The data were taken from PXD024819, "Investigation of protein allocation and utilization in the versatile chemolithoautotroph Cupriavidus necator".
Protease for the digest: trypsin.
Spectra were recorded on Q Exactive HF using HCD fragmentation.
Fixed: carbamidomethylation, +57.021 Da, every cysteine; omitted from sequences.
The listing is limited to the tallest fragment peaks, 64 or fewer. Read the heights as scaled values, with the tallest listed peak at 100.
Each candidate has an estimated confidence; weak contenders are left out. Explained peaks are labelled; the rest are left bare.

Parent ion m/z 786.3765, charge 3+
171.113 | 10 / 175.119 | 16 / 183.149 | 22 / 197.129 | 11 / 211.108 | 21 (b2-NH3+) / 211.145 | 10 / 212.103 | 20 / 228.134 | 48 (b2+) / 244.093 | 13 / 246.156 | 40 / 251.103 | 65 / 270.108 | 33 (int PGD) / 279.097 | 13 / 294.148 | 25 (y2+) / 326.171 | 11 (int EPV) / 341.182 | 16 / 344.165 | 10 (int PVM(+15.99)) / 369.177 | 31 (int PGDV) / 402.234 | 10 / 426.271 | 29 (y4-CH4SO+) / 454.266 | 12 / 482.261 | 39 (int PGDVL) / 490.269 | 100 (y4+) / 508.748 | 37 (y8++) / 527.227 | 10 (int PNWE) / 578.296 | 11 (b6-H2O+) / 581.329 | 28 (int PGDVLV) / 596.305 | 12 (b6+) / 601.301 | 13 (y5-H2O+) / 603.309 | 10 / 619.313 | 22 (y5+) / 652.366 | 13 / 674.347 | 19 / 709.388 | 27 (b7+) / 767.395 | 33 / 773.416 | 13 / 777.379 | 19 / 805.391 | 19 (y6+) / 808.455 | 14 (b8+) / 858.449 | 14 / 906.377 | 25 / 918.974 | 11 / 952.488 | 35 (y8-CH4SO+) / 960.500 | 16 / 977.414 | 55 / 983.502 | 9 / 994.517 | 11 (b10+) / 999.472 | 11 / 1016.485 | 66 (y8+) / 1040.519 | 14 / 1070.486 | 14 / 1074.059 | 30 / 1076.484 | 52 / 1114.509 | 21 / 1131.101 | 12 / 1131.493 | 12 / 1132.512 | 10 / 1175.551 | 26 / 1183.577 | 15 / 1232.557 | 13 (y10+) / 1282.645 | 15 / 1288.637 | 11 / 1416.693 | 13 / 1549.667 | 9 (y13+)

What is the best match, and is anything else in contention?
- VQPGDVLVADMTDPNWEPVM(+15.99)K - 0.99

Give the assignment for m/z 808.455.
m/z 808.455 is b8+: the first 8 residues (VQPGDVLV), charge 1+.

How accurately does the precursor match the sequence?
Taking 786.3766 as the calculated m/z, the error equals -0.1 ppm.

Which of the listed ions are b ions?
b2, b6, b7, b8 and b10.

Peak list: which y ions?
y2, y4, y5, y6, y8, y10 and y13.